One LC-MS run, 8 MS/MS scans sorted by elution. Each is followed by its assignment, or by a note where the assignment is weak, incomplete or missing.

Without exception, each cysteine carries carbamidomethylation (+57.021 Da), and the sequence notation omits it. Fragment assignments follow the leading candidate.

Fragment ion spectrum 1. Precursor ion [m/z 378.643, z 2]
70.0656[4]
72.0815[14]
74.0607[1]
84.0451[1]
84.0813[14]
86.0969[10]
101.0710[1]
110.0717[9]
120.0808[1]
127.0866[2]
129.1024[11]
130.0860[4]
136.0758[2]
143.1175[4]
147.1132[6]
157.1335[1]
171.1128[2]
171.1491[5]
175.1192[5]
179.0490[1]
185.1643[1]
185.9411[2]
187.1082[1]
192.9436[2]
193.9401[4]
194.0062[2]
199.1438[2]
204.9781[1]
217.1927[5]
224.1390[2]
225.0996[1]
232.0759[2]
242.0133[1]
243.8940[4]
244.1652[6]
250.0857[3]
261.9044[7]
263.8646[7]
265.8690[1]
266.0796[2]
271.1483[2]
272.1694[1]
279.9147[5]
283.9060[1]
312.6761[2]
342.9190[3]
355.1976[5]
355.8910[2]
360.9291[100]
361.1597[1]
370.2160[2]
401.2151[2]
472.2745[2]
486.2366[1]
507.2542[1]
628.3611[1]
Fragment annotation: no ion series assigned
Match: unidentified
Observed mass: 755.271 Da

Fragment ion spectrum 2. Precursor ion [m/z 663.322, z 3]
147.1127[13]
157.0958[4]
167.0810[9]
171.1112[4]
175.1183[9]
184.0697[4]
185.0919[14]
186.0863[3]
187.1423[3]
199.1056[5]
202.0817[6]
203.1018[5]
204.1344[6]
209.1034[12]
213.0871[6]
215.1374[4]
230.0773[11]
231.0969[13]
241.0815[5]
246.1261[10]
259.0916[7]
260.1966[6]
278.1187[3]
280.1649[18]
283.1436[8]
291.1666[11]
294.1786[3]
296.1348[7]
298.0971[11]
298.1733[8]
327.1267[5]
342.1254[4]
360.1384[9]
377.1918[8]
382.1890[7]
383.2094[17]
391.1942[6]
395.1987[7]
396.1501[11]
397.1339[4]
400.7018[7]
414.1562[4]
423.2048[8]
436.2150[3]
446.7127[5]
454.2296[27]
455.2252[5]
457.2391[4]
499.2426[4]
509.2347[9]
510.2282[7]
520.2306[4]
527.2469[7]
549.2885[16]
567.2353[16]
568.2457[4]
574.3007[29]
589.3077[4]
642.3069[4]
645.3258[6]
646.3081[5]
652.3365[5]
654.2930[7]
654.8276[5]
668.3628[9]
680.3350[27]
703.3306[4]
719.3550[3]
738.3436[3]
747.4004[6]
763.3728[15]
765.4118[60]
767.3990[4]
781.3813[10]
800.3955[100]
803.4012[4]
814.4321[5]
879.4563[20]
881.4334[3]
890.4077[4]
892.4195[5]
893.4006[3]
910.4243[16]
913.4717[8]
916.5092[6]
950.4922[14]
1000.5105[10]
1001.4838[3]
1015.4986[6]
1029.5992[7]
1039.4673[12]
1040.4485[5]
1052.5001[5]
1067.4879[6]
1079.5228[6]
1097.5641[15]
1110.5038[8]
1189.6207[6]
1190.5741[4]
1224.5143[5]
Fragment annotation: no ion series assigned
Match: unassigned
Observed mass: 1986.944 Da
A peptide near this m/z would explain some peaks: NDPSLPEPACVK [z=2] - y1 147.1127, b2 230.0773, b5 527.2469, y5 574.3007, y7 800.3955, y9 1000.5105, y10 1097.5641

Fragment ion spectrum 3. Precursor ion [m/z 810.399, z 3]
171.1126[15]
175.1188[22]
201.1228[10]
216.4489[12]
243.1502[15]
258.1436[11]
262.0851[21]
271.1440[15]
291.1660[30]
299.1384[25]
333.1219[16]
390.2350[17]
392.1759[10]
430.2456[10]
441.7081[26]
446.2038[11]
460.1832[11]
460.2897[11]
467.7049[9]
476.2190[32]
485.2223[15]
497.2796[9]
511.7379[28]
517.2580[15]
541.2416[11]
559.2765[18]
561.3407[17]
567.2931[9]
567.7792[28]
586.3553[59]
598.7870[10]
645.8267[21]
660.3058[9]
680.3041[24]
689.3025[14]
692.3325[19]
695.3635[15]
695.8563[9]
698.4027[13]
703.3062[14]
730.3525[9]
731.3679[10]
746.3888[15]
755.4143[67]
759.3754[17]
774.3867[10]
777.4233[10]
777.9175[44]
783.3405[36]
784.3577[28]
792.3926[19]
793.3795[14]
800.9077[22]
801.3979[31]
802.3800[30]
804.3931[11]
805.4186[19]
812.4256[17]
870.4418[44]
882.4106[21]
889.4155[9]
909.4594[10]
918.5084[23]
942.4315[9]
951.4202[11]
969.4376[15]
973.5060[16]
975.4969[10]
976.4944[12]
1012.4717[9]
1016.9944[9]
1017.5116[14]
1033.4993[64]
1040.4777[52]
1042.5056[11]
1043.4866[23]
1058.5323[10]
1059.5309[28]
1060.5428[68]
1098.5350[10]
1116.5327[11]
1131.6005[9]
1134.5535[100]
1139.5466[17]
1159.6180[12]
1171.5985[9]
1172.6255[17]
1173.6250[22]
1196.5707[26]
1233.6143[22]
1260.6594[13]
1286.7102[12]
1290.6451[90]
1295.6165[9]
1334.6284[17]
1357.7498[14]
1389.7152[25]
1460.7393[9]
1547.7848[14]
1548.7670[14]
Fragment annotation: no ion series assigned
Match: not identified
Observed mass: 2428.175 Da

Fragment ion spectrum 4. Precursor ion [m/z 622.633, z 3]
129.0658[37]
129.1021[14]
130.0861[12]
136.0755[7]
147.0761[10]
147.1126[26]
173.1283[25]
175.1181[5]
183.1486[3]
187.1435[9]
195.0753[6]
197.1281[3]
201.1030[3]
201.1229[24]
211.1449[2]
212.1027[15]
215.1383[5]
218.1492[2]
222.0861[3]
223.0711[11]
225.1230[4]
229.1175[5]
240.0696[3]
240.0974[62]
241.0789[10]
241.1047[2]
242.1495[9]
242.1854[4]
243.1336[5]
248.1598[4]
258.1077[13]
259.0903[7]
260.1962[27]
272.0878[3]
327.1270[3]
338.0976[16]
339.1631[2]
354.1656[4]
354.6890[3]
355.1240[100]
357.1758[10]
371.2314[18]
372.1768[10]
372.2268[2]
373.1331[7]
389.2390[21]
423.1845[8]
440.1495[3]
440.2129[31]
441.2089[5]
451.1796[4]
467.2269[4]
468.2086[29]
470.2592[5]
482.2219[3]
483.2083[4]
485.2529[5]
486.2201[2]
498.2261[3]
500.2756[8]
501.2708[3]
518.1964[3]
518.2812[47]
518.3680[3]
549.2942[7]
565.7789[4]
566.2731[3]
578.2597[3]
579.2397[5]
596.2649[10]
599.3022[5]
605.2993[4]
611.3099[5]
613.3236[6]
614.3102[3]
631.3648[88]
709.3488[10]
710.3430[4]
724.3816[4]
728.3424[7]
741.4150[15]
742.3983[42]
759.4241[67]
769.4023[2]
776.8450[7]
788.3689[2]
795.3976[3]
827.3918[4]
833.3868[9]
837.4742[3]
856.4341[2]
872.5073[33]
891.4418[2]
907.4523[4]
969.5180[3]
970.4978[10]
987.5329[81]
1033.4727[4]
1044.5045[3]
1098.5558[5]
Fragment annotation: {"129.1021": "y1-H2O", "130.0861": "y1-NH3", "147.1126": "y1", "173.1283": "a2", "201.1229": "b2", "248.1598": "y2", "371.2314": "b4", "776.8450": "y14²⁺", "833.3868": "y15²⁺", "907.4523": "y8", "1044.5045": "y9"}
Match: TVIGCSGFHGDCLTLTK - about even
Observed mass: 1864.877 Da
Apparently also in the isolation window: EQDLQLEELK [z=2] - b2 258.1077, y2 260.1962, b3 373.1331, y3 389.2390, b4 486.2201, y4 518.2812, y5 631.3648, y6 759.4241, y7 872.5073, y8 987.5329

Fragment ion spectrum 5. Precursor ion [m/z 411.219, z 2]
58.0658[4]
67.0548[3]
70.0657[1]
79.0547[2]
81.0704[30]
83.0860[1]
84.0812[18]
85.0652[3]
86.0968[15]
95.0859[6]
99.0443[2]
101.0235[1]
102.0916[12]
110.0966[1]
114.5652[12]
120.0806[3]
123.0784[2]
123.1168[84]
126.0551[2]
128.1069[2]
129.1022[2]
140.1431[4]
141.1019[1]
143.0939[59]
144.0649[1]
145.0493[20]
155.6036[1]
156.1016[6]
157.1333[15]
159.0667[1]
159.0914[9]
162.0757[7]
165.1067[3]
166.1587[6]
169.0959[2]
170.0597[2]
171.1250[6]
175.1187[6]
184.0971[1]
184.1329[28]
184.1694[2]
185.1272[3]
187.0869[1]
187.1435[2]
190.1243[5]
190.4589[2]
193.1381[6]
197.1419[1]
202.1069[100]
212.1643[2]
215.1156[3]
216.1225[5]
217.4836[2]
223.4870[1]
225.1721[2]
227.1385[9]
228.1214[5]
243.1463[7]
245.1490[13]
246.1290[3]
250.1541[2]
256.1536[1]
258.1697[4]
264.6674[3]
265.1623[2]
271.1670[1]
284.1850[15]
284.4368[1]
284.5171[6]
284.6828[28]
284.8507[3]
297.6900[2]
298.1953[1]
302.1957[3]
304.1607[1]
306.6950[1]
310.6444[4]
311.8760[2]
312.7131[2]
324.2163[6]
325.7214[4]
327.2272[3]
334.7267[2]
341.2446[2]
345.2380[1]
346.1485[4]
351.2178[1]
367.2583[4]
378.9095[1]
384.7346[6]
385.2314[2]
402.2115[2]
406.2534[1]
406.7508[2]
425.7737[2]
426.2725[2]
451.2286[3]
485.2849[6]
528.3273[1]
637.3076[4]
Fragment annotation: no ion series assigned
Match: no reliable match
Observed mass: 820.423 Da

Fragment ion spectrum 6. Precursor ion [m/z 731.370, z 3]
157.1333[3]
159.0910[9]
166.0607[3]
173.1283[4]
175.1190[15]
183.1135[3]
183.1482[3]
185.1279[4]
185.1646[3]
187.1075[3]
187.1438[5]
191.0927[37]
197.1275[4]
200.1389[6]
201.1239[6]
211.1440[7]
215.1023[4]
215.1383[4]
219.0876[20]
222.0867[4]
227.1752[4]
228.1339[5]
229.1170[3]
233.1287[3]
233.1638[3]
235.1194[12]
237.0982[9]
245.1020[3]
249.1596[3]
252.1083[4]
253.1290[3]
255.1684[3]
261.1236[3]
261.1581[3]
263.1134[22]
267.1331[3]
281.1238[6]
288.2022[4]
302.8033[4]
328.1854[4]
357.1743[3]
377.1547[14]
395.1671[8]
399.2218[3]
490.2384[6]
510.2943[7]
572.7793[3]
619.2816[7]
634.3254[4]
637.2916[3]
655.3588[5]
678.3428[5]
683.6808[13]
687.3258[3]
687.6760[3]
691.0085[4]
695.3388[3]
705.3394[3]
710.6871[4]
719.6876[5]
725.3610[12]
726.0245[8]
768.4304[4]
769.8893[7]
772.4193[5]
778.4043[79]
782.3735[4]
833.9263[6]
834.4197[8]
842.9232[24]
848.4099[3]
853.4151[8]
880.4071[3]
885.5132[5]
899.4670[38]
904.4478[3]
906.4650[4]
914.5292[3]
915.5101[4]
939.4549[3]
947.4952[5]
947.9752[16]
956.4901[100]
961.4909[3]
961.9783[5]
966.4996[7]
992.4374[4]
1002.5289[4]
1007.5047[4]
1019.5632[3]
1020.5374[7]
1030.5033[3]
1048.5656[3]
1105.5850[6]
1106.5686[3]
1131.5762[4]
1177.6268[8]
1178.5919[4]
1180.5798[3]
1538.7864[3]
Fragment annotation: no ion series assigned
Match: no confident match
Observed mass: 2191.088 Da

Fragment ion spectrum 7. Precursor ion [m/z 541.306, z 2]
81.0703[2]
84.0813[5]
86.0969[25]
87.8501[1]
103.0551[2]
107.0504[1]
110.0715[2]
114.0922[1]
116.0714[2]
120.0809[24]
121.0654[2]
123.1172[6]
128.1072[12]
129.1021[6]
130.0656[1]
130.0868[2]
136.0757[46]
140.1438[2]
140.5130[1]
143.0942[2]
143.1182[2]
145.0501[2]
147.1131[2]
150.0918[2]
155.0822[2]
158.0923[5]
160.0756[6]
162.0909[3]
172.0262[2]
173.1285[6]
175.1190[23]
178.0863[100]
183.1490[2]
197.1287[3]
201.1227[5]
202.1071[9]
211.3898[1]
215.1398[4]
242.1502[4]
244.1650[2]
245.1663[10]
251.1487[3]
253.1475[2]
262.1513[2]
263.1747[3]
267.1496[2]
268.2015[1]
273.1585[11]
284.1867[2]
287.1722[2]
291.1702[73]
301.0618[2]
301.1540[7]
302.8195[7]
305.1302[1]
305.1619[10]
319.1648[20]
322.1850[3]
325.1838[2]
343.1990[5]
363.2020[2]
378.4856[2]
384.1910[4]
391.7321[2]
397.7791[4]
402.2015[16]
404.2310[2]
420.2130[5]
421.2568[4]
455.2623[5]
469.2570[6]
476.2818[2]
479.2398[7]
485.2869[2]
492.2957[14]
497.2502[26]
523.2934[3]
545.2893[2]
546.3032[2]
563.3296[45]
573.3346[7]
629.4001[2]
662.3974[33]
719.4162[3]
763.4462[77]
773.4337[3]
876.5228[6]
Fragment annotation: no ion series assigned
Match: no confident match
Observed mass: 1080.597 Da

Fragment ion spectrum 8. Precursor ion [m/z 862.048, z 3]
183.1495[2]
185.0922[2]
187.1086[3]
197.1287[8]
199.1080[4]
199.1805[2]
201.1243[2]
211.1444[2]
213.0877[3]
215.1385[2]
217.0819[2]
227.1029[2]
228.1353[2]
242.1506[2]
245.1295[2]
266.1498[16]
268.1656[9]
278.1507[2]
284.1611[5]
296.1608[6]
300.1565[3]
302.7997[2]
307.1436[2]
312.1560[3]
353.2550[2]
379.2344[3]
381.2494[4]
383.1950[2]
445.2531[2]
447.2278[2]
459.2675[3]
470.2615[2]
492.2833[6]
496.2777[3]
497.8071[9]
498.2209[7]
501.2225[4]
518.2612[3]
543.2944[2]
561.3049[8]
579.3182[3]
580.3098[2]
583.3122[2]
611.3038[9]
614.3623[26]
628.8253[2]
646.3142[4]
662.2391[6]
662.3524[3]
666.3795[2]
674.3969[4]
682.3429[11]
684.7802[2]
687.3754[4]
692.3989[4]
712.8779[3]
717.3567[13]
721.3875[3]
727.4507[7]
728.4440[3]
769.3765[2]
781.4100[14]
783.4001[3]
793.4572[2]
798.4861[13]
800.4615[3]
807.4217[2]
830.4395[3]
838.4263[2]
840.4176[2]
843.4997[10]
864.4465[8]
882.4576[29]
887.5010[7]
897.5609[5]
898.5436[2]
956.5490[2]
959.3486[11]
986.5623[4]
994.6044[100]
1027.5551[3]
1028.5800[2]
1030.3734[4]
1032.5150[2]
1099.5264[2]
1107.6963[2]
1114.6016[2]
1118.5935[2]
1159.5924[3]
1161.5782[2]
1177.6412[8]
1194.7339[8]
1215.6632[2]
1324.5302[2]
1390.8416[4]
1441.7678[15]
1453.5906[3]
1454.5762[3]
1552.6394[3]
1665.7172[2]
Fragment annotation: no ion series assigned
Match: unassigned
Observed mass: 2583.122 Da

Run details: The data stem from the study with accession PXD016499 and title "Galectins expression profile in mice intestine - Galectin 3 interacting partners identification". The material is from Mus musculus. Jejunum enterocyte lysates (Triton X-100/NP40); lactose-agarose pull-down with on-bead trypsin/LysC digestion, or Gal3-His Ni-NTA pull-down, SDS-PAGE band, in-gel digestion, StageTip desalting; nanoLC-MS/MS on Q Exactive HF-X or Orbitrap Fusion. Experimental condition: strain: C57BL/6; material: jejunum enterocytes. The digestion used trypsin. Note that fragmentation was by HCD.